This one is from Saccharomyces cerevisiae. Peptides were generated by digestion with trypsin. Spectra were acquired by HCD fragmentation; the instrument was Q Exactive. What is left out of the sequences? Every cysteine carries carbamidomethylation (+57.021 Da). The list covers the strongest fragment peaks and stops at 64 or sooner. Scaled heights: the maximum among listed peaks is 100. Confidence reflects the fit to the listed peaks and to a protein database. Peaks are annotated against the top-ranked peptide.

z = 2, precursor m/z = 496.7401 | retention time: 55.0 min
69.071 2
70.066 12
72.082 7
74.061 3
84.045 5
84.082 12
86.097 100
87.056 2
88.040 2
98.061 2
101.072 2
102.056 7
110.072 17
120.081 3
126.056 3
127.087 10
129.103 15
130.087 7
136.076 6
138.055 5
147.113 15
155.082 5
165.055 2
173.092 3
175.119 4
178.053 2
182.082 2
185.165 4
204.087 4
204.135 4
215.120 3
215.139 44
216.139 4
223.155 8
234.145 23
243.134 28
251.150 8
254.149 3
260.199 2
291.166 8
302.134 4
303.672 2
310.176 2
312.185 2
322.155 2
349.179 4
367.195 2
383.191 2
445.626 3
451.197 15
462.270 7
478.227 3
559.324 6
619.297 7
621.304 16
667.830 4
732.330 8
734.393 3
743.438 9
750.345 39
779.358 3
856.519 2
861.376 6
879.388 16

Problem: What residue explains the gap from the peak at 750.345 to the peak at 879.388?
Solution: The gap equals 129.043 and corresponds to glutamate (E), which has a residue mass of 129.043.

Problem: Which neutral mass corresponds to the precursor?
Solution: Multiplying (m/z − 1.00728) by 2 gives a neutral mass of 991.466 Da.

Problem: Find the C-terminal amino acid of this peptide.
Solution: Lysine (K).

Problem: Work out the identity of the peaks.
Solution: Imm-L/I (86.097) | a2 (215.139) | y7 (750.345) | b2 (243.134) | y8 (879.388) | y6 (621.304) | y1-H2O (129.103) | y4 (451.197) | y1 (147.113) | Imm-K-NH3 (84.082) | y3 (291.166) | y7-H2O (732.330) | Imm-E (102.056) | y1-NH3 (130.087) | y8-H2O (861.376) | Imm-E-H2O (84.045) | y2 (204.135)

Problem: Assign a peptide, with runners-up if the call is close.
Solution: IEEGICSGK [firm]

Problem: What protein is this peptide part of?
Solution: Ribosome biogenesis protein SSF1 (SSF1, P38789), residues 342 to 350.